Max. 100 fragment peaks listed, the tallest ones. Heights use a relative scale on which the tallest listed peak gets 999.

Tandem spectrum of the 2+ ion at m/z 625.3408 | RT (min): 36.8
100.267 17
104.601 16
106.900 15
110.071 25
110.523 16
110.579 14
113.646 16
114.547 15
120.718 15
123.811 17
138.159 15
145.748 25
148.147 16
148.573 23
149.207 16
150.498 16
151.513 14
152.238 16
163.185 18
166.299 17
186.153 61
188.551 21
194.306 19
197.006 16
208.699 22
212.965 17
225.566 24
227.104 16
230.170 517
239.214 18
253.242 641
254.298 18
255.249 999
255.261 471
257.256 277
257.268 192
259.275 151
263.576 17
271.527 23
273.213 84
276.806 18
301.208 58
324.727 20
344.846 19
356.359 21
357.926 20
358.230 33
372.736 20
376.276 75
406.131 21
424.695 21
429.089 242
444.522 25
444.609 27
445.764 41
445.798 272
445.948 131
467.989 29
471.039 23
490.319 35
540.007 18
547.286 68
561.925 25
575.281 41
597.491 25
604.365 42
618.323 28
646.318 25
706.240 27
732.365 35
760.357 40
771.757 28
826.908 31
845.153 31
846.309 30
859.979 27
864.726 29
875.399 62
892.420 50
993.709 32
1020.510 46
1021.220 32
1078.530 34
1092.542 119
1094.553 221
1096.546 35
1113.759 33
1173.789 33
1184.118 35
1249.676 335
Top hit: (tmt)-AGGC(cam)ANNK(tmt), 90%
Modifications: a TMT 6/10/11-plex tag on the N-terminus, carbamidomethylation on C4 and a TMT 6/10/11-plex tag on K8; Elemental formula: C45[13C]8H90N14[15N]2O16S; Precursor error: +1.6 ppm; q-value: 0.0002; Protein: Calpain 5a (A0A3Q2CNS0); Observed mass: 1248.667 Da; Stretches of unproven order: G3-C4
Peak labels:
230.170	tag ion
273.213	a1
301.208	b1
358.230	b2
376.276	y1
490.319	y2
547.286	a4
575.281	b4
604.365	y3
618.323	a5
646.318	b5
732.365	a6
760.357	b6
1249.676	parent

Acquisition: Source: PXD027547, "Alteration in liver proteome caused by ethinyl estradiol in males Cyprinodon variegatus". Sample origin: Cyprinodon variegatus. Digestion was done with trypsin. Acquisition was done on LTQ Orbitrap Elite.